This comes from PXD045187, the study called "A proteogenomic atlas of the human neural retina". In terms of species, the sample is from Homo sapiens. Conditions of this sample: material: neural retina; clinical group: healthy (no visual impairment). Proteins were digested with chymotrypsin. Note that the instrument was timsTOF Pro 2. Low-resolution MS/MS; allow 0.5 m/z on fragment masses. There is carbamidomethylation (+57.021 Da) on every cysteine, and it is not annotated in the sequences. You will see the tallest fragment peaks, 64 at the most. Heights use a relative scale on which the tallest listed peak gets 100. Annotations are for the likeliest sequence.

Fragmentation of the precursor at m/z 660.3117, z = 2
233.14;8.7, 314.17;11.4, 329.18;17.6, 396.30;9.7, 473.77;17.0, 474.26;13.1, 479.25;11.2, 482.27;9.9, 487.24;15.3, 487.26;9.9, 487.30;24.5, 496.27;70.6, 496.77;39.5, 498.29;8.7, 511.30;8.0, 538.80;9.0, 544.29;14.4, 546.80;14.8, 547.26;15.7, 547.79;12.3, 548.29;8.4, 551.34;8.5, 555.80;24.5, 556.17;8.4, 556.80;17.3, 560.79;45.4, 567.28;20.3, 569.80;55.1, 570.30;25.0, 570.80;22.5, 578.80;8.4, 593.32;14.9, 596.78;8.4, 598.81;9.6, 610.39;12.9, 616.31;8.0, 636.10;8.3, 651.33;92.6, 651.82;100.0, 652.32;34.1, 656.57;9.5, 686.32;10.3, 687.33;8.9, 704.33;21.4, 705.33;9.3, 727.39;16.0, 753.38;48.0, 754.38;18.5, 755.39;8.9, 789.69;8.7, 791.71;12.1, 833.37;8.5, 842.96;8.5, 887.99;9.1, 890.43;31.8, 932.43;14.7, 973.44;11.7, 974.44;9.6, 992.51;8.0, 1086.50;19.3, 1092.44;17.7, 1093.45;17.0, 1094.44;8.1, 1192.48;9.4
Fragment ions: 329.18 [y2]; 567.28 [y4]; 704.33 [y5]; 833.37 [y6]; 932.43 [y7]; 1092.44 [y8]; 546.80 [y8++]; 487.30 [b4]; 616.31 [b5]; 753.38 [b6]; 890.43 [b7]; 496.27 [b8++]; 569.80 [b9++]; 686.32 [y5-H2O]; 973.44 [b8-H2O]; 651.33 [precursor-H2O++]; 705.33 [y5 M+1]; 754.38 [b6 M+1]
What it could be:
#1 KVCVEHHTFY: 0.99
Mods: only the fixed ones
Calculated monoisotopic mass: 1318.6128 Da
Error: -3.0 ppm
Backbone bonds with an ion: 8 of 9
Protein: Band 4.1-like protein 2 (EPB41L2, O43491)
Protein's organism: Homo sapiens
Residues whose order the peaks leave open: K1-V2